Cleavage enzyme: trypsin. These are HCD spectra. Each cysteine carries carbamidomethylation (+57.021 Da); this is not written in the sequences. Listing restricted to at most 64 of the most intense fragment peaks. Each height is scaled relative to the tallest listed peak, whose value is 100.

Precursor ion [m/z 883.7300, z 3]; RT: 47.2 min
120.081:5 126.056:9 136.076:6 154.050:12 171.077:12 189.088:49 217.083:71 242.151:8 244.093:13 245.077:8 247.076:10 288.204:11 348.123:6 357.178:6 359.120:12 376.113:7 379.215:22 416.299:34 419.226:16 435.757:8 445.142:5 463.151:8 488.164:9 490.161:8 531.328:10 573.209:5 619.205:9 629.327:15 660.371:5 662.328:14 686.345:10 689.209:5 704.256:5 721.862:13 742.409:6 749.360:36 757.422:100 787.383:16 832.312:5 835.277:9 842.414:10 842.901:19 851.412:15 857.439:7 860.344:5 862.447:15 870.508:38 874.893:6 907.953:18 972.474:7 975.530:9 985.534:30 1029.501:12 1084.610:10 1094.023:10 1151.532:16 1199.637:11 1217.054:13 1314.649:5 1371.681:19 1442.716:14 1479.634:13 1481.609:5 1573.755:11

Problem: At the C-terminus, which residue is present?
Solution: Lysine, K.

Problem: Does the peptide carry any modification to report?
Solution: Yes, list deamidation on Q7.

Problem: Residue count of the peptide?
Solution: Number of residues: 23.

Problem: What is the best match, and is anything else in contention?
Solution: SEMDENQ(+0.98)IQMAGDDVDLPEDLRK [good]; or SEMDEN(+0.98)QIQMAGDDVDLPEDLRK [speculative]

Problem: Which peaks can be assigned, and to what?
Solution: a2 (189.088), b2 (217.083), int(IQ) (242.151), int(EN) (244.093), int(DE) (245.077), int(MD) (247.076), b3 (348.123), int(NQ(+0.98)I) (357.178), int(DEN) (359.120), y6^2 (379.215), y3 (416.299), y7^2 (435.757), b4-H2O (445.142), b4 (463.151), int(DENQ(+0.98)) (488.164), int(MDEN) (490.161), y4 (531.328), y5 (660.371), y12^2 (686.345), b6-NH3 (689.209), y13^2 (721.862), y6 (757.422), y14^2 (787.383), b7 (835.277), y15-H2O^2 (842.414), y15-NH3^2 (842.901), y15^2 (851.412), y7 (870.508), y16^2 (907.953), y17^2 (972.474), y8 (985.534), y18^2 (1029.501), y9 (1084.610), y19^2 (1094.023), y20^2 (1151.532), y10 (1199.637), y21^2 (1217.054), y11 (1314.649), y12 (1371.681), y13 (1442.716), y14 (1573.755)

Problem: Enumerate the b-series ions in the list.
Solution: b2, b3, b4 and b7.